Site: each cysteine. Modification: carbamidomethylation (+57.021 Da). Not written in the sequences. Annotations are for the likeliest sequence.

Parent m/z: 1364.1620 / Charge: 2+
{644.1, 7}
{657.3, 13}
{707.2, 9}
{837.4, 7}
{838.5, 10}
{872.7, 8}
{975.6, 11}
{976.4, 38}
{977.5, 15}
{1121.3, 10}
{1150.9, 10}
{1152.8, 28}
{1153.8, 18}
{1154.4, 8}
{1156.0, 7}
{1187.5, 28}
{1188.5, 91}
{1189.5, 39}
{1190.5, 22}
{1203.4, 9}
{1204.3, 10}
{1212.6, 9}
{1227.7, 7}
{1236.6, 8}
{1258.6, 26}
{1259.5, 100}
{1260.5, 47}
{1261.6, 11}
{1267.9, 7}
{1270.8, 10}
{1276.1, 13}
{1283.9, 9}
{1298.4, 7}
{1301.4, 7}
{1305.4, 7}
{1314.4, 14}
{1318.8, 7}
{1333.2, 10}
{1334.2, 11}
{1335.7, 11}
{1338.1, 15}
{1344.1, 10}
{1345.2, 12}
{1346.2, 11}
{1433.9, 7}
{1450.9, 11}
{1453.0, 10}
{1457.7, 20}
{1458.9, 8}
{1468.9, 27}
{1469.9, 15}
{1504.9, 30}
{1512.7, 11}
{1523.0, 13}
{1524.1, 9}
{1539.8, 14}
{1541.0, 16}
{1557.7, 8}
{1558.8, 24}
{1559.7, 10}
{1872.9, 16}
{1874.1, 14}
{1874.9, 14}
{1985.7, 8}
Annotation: 837.4 is b9-H2O, 838.5 is b9-NH3, 976.4 is y8, 977.5 is y8 M+1, 1121.3 is y22^2+, 1188.5 is y10, 1189.5 is y10 M+1, 1259.5 is y11, 1260.5 is y11 M+1, 1450.9 is b16-H2O, 1457.7 is y13, 1468.9 is b16, 1469.9 is b16 M+1, 1539.8 is b17, 1558.8 is y14, 1559.7 is y14 M+1, 1872.9 is y18
Ranked matches:
#1 QITSGPSAIGGSITVVAPDSCAPCQ[Deamidated]PR [45%]
#2 anything else [55%]

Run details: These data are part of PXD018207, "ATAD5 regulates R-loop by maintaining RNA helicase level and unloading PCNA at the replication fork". The sample under study is from Homo sapiens. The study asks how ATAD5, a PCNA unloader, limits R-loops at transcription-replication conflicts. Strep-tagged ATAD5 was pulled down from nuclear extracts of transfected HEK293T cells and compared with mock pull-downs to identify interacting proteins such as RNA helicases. Conditions of this sample: strain: HEK293T; material: nuclear extract; extract: Strep-Tactin pull-down. The digest was prepared with trypsin. How were the spectra acquired? On Orbitrap Fusion Lumos, using CID. The fragment scans are low resolution (about ±0.5 m/z).